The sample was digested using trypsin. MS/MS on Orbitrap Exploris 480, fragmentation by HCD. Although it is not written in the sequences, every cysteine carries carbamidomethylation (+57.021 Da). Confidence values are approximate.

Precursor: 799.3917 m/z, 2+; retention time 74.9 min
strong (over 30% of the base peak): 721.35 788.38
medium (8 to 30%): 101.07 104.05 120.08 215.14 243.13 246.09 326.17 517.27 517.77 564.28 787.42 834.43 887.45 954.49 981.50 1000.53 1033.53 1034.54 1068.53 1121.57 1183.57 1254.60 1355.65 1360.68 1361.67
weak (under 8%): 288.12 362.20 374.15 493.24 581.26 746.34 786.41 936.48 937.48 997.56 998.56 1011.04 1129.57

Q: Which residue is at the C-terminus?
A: That is arginine (R).

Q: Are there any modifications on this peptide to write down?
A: No, there is none to report.

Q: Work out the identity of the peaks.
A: y7 (721.35), y11 (1183.57), y8 (834.43), y10 (1068.53), a2 (215.14), y9 (981.50), y12 (1254.60), y13 (1355.65), b2 (243.13), b3-18 (326.17), F immonium (120.08), internal-TAD (288.12), b7-18 (746.34)

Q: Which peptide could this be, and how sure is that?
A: ELTADSFLPTSSSSR (near certain)
Probable second peptide in the scan: MNQLSDRLNSLSPSATLAMSQK, charge 3, m/z 798.07; its peaks: b2 (246.09), y3 (362.20), b3 (374.15), y9 (936.48), y10 (1033.53)